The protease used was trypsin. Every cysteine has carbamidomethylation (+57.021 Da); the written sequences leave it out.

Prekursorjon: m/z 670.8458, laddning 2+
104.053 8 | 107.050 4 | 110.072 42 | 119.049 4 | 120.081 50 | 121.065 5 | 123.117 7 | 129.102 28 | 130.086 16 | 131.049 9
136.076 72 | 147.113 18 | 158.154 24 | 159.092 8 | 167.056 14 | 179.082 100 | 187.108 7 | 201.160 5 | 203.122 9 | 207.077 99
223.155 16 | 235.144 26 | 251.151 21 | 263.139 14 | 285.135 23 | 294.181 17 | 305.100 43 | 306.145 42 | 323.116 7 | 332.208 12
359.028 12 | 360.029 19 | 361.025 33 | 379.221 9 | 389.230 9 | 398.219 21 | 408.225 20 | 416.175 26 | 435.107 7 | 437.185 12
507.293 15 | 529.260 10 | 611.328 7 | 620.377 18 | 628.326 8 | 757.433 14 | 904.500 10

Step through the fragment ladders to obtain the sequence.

Given a precursor m/z of 670.8458 and a charge of 2+, the neutral mass equals 1339.677 Da.

y series, C-terminal residue first, counted from water plus a proton (19.018):
y1 147.113: +128.095 = K
y2 294.181: +147.068 = F
y3 408.225: +114.044 = N
y4 507.293: +99.068 = V
y5 620.377: +113.084 = L/I
y6 757.433: +137.056 = H
y7 904.500: +147.067 = F
From: last y ion; to: whole peptide (MH+); difference: 436.18 = an unread stretch

The b ladder begins at 1.007 (a proton) and is read from the N-terminus:
b1 207.077: +206.070 = Y with the terminal +43.01
b2 306.145: +99.068 = V
b3 437.185: +131.040 = M

The matched peptide reads (+43.01)-YVMFHLVNFK and has a calculated mass of 1339.675 Da. These steps cannot tell L from I.

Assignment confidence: good, 90%
Assignments: 104.053 immonium M, 110.072 immonium H, 120.081 immonium F, 129.102 y1-H2O, 130.086 y1-NH3, 136.076 immonium Y, 147.113 y1, 179.082 a1, 207.077 b1, 223.155 internal HL-CO, 251.151 internal HL, 285.135 internal FH, 294.181 y2, 306.145 b2, 379.221 y6++, 398.219 internal FHL, 408.225 y3, 416.175 internal MFH, 437.185 b3, 507.293 y4, 529.260 internal MFHL, 620.377 y5, 757.433 y6, 904.500 y7